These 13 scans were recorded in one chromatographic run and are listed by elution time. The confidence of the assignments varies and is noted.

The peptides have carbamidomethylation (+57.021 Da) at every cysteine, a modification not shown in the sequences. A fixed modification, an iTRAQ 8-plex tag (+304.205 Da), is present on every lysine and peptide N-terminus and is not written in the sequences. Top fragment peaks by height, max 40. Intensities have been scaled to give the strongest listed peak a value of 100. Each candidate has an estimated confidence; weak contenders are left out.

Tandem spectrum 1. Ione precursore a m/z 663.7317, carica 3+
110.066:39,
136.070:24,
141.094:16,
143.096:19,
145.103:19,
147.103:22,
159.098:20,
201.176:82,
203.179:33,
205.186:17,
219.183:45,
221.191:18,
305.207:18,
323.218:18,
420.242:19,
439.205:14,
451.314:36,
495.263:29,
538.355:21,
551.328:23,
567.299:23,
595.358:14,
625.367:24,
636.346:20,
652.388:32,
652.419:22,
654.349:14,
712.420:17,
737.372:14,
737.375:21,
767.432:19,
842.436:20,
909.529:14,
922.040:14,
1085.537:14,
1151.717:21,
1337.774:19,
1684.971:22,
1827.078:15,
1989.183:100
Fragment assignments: 451.314 y1+ +K | 538.355 y2+ +S | 595.358 y3+ +G | 652.388 y4+ +G | 767.432 y5+ +D | 1151.717 b5+ | 1337.774 b7+ +AD | 567.299 y9-H2O++
Proposed sequence: TKLEAADGGSK
Assignment confidence: very strong, 99%

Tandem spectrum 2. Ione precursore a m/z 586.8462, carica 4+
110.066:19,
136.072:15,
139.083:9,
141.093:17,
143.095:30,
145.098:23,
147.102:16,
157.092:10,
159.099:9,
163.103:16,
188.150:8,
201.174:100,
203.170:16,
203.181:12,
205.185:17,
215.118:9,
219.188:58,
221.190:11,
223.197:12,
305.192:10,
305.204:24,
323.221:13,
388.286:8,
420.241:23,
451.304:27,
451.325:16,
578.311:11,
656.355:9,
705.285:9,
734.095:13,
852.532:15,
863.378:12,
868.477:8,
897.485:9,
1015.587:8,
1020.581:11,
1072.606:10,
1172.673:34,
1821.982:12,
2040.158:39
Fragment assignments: 451.325 y1+ +K | 420.241 b1+ +D | 852.532 b2+ +K | 1015.587 b3+ +Y | 1072.606 b4+ +G | 1172.673 parent++ | 136.072 immonium Y
Proposed sequence: DKYGEEMKK
Assignment confidence: strong, 90%

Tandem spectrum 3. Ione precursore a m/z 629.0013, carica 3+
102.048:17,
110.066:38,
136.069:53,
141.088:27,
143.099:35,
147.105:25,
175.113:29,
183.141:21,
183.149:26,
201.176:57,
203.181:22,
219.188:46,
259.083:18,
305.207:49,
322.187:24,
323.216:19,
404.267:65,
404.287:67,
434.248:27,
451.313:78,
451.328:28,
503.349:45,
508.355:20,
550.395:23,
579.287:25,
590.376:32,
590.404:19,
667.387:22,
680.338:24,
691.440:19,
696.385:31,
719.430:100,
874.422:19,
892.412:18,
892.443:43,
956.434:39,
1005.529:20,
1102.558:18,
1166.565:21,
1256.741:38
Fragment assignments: 322.187 y2+ +FR | 579.287 y4+ +QE | 680.338 y5+ +T | 1166.565 y9+ | 404.287 b1+ +V | 503.349 b2+ +V | 590.376 b3+ +S | 719.430 b4+ +E | 892.412 y7-CH4SO+ | 1102.558 y9-CH4SO+
Proposed sequence: VVSEPIEM(ox)TQEFR
Assignment confidence: very strong, 99%

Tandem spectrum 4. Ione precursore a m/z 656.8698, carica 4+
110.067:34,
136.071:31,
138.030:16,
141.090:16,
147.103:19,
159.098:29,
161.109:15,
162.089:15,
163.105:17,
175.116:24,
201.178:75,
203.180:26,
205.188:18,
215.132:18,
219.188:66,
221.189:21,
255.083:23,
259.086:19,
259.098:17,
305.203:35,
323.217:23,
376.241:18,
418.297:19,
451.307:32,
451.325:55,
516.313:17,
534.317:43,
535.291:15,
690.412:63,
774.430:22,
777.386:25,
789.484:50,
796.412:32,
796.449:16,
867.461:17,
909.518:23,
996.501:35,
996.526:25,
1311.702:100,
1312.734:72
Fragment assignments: 451.325 y1+ +K | 909.518 y5+ | 996.526 y16++ | 534.317 b3+ +AGT | 690.412 b5+ +VG | 789.484 b6+ +V | 516.313 b3-H2O+
Proposed sequence: AGTVGVVSPTDENIATEEVK
Assignment confidence: strong, 90%

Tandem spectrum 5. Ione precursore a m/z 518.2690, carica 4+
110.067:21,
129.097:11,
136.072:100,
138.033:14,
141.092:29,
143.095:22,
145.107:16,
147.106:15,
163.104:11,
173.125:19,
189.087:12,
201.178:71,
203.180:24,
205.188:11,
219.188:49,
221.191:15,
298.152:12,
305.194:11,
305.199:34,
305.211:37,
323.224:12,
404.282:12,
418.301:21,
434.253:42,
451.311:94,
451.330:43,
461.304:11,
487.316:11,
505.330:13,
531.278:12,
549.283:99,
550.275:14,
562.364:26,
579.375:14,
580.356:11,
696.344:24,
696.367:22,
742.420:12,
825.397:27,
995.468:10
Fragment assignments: 451.311 y1+ +K | 579.375 y2+ +Q | 434.253 b1+ +E | 549.283 b2+ +D | 696.344 b3+ +F | 825.397 b4+ +E | 531.278 b2-H2O+ | 995.468 b6-H2O+ | 305.211 tag ion
Proposed sequence: EDFETSLSDYQK
Assignment confidence: very strong, 99%

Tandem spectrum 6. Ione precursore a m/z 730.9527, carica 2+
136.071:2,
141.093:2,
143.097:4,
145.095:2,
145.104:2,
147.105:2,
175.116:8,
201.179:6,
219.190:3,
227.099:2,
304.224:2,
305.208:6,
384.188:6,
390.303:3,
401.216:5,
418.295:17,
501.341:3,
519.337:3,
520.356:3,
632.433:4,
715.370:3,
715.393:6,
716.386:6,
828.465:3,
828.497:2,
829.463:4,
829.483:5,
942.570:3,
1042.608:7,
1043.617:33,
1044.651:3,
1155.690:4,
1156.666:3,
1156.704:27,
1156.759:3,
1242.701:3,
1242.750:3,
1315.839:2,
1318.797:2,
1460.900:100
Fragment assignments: 175.116 y1+ +R | 401.216 y3+ +PE | 715.370 y7+ | 828.465 y8+ +I | 1042.608 y10+ +TI | 418.295 b1+ +I | 519.337 b2+ +T | 632.433 b3+ +I | 1156.704 b9+ | 384.188 y3-NH3+ | 501.341 b2-H2O+ | 390.303 a1+ | 829.463 y8+ M+1 | 1043.617 y10+ M+1
Proposed sequence: ITIIGGSIPER selected as M+1
Assignment confidence: moderate, 80%
Other possibilities: another sequence or form [very weak, 20%]

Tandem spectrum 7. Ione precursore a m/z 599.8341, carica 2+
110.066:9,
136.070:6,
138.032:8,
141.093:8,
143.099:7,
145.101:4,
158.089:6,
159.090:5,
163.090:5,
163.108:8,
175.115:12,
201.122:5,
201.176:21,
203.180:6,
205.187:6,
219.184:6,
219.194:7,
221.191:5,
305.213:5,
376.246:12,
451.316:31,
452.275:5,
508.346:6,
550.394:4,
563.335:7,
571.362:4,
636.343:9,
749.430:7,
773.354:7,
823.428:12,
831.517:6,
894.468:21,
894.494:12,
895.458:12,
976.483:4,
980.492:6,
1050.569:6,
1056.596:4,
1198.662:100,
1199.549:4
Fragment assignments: 563.335 y5+ | 823.428 y7+ +ME | 636.343 b3+ +AME | 749.430 b4+ +L
Proposed sequence: AMELFAGR
Assignment confidence: strong, 90%

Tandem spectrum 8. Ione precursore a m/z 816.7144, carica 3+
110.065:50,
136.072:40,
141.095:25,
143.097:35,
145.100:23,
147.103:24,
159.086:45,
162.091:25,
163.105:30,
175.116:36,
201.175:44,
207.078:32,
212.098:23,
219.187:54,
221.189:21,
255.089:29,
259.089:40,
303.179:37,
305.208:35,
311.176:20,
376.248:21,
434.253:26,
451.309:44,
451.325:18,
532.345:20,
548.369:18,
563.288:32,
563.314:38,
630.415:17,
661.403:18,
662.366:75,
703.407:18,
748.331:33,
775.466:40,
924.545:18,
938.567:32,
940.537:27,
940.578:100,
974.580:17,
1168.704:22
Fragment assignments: 175.116 y1+ +R | 303.179 y2+ +Q | 748.331 y6+ | 434.253 b1+ +E | 563.288 b2+ +E | 662.366 b3+ +V | 775.466 b4+ +I
Proposed sequence: EEVIQAWYM(ox)DDSNEDQR
Assignment confidence: strong, 90%

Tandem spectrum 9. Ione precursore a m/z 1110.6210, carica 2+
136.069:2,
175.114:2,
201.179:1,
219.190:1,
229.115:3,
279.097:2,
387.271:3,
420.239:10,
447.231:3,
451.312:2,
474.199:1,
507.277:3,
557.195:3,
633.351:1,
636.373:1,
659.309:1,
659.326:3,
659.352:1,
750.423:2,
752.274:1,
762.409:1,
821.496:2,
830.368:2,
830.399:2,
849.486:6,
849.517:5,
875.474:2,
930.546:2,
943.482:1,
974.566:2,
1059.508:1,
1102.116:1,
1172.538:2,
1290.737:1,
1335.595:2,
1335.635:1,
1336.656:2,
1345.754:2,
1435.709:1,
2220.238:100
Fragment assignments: 387.271 y3+ +LVR | 633.351 y5+ +MD | 420.239 b1+ +D | 507.277 b2+ +S | 762.409 b5+ +PTG | 875.474 b6+ +I
Proposed sequence: DSPTGIVTQSPSIMDLVR
Assignment confidence: strong, 90%

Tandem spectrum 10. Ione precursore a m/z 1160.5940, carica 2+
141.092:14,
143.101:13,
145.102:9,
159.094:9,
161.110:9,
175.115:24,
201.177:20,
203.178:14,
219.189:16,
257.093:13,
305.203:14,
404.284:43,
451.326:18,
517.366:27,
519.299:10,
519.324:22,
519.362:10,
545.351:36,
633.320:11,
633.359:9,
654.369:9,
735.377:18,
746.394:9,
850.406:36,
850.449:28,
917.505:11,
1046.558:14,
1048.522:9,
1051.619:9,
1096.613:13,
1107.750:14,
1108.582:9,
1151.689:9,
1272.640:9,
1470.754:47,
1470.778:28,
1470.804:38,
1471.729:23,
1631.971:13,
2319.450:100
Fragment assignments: 545.351 y5+ | 917.505 y8+ +AWD | 1272.640 y11+ +PEE | 1470.754 y13+ +PT | 404.284 b1+ +V | 519.299 b2+ +D | 735.377 b4+ +TD | 850.406 b5+ +D | 1048.522 b7+ +PT | 159.094 immonium W
Proposed sequence: VDTDDPTPEEAWDSIVAR
Assignment confidence: strong, 90%

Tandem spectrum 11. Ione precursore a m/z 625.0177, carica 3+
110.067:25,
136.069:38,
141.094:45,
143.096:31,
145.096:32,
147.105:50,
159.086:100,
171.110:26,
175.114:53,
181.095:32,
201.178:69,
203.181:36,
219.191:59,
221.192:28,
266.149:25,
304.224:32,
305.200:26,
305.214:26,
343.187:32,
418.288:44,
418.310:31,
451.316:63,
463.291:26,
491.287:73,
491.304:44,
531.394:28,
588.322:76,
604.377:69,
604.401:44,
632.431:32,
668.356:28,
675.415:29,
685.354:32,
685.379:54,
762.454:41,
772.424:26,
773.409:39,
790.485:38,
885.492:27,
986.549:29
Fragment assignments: 588.322 y6+ | 685.354 y7+ +P | 343.187 y7++ | 885.492 y9+ +IS | 491.287 b1+ +W | 604.377 b2+ +L | 463.291 a1+ | 762.454 a3+ | 266.149 internal PPA | 305.214 tag ion
Proposed sequence: WLWPTISPPASTGR
Assignment confidence: strong, 90%

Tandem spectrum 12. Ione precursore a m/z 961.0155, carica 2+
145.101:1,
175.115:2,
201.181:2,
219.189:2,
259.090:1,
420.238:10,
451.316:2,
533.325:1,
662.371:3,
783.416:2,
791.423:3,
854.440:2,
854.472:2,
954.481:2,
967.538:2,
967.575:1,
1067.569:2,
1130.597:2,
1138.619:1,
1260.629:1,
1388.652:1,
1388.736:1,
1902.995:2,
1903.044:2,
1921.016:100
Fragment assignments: 783.416 y7+ | 854.440 y8+ +A | 967.538 y9+ +I | 1130.597 y10+ +Y | 1388.652 y12+ +EE | 420.238 b1+ +D | 533.325 b2+ +L | 662.371 b3+ +E | 791.423 b4+ +E | 954.481 b5+ +Y | 1067.569 b6+ +I | 1138.619 b7+ +A
Proposed sequence: DLEEYIASAYSSIR
Assignment confidence: strong, 90%

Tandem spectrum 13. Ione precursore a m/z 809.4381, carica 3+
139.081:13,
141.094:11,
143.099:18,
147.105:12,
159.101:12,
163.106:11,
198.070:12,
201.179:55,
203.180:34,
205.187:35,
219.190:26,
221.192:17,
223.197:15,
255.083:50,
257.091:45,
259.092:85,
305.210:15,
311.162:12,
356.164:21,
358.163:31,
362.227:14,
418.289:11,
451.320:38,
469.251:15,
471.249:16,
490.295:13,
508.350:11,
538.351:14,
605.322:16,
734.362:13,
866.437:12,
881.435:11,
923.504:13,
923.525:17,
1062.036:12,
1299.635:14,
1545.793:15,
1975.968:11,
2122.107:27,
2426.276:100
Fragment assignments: 451.320 y1+ +K | 490.295 b2+ +GQ | 605.322 b3+ +D | 734.362 b4+ +E | 881.435 b5+ +F | 1299.635 b8+ +FRD | 1975.968 b14+ | 2426.276 parent+
Proposed sequence: GQDEFFRDFVEGMLK
Assignment confidence: very strong, 99%

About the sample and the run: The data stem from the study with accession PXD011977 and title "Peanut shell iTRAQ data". Sample from Arachis hypogaea. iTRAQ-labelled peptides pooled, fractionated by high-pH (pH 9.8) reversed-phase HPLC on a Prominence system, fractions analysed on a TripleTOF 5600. Recorded for this sample: run type: fraction series; material: shell; extract: high-pH reversed-phase peptide fraction; itraq channels: mixed treatment conditions. Protein digestion was performed with trypsin. The spectra were recorded on TripleTOF 5600.